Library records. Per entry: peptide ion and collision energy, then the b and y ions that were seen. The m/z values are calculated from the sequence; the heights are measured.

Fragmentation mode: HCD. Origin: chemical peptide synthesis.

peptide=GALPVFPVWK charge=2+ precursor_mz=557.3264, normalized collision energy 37
129.066 | 0.09 = b2
147.113 | 0.14 = y1
242.150 | 0.08 = b3
333.192 | 0.70 = y2
338.694 | 0.01 = y5++
339.203 | 0.02 = b4
432.261 | 0.07 = y3
436.755 | 0.25 = y7++
438.271 | 0.01 = b5
529.313 | 1.00 = y4
585.340 | 0.01 = b6
676.382 | 0.73 = y5
775.450 | 0.25 = y6
872.503 | 0.38 = y7
985.587 | 0.01 = y8

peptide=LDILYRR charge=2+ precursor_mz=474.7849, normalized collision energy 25
175.119 | 0.16 = y1
229.118 | 0.03 = b2
360.729 | 1.00 = y5++
418.243 | 0.03 = y6++
607.367 | 0.03 = y4
774.451 | 0.08 = b6

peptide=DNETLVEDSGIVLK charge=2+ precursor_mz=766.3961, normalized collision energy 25
147.113 | 0.07 = y1
230.077 | 0.22 = b2
260.197 | 0.10 = y2
359.120 | 0.19 = b3
359.265 | 0.13 = y3
460.167 | 0.22 = b4
472.349 | 0.02 = y4
480.274 | 0.01 = y9++
529.371 | 0.04 = y5
536.816 | 0.01 = y10++
573.251 | 0.17 = b5
587.340 | 0.01 = y11++
616.403 | 0.10 = y6
651.861 | 0.02 = y12++
672.320 | 0.11 = b6
731.430 | 0.22 = y7
801.362 | 0.02 = b7
860.472 | 0.78 = y8
959.541 | 1.00 = y9
1003.421 | 0.01 = b9
1060.443 | 0.01 = b10
1072.625 | 0.45 = y10
1173.527 | 0.03 = b11
1173.672 | 0.33 = y11
1272.595 | 0.02 = b12
1302.715 | 0.06 = y12
1385.679 | 0.01 = b13

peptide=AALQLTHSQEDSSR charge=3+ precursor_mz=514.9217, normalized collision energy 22
143.081 | 0.29 = b2
175.119 | 0.06 = y1
256.166 | 0.15 = b3
349.183 | 0.04 = y3
384.224 | 0.10 = b4
464.210 | 0.10 = y4
473.205 | 0.12 = y8++
523.729 | 0.42 = y9++
580.271 | 0.67 = y10++
644.300 | 0.94 = y11++
700.842 | 1.00 = y12++
736.360 | 0.16 = y13++

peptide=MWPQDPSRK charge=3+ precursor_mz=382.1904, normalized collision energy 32
147.113 | 0.38 = y1
244.153 | 0.25 = y4++
303.214 | 0.05 = y2
318.127 | 0.11 = b2
390.246 | 0.22 = y3
414.222 | 0.32 = y7++
487.299 | 1.00 = y4
602.326 | 0.27 = y5
730.384 | 0.32 = y6
827.437 | 0.07 = y7

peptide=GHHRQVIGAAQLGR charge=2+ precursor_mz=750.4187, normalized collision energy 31
175.119 | 0.99 = y1
195.088 | 0.56 = b2
488.248 | 0.22 = b4
514.281 | 0.49 = b10++
578.310 | 0.81 = b11++
584.849 | 0.31 = y11++
634.852 | 0.54 = b12++
653.379 | 0.94 = y12++
672.379 | 0.80 = y7
721.908 | 0.44 = y13++
785.463 | 0.41 = y8
828.459 | 0.46 = b7
1012.590 | 1.00 = y10
1027.554 | 0.35 = b10
1325.719 | 0.34 = b13

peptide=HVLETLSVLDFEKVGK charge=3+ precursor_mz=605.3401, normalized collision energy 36
147.113 | 0.12 = y1
204.134 | 0.28 = y2
237.135 | 0.88 = b2
240.134 | 0.38 = b4++
303.203 | 0.34 = y3
350.219 | 0.29 = b3
354.208 | 0.12 = y6++
390.716 | 0.14 = b7++
411.721 | 0.06 = y7++
431.298 | 0.37 = y4
468.263 | 0.15 = y8++
479.261 | 0.55 = b4
560.340 | 0.33 = y5
580.309 | 0.79 = b5
693.393 | 0.51 = b6
707.409 | 0.64 = y6
780.425 | 0.56 = b7
822.436 | 1.00 = y7
879.493 | 0.10 = b8
935.520 | 0.68 = y8
1034.588 | 0.11 = y9
1121.620 | 0.21 = y10

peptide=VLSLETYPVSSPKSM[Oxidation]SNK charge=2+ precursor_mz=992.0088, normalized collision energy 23
413.276 | 0.02 = b4
542.318 | 0.09 = b5
582.255 | 0.07 = y5
643.366 | 0.09 = b6
721.353 | 0.09 = y13++
806.429 | 0.27 = b7
807.403 | 0.20 = y7
842.417 | 0.09 = y15++
885.933 | 0.25 = y16++
894.435 | 0.12 = y8
981.467 | 0.15 = y9
1002.551 | 0.03 = b9
1177.588 | 1.00 = y11
1340.651 | 0.15 = y12
1441.699 | 0.09 = y13
1570.742 | 0.03 = y14

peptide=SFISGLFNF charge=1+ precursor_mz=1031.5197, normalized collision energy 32
166.086 | 0.09 = y1
235.108 | 1.00 = b2
280.129 | 0.51 = y2
348.192 | 0.52 = b3
427.198 | 0.10 = y3
435.224 | 0.11 = b4
492.245 | 0.75 = b5
605.329 | 0.28 = b6
752.398 | 0.10 = b7
866.441 | 0.07 = b8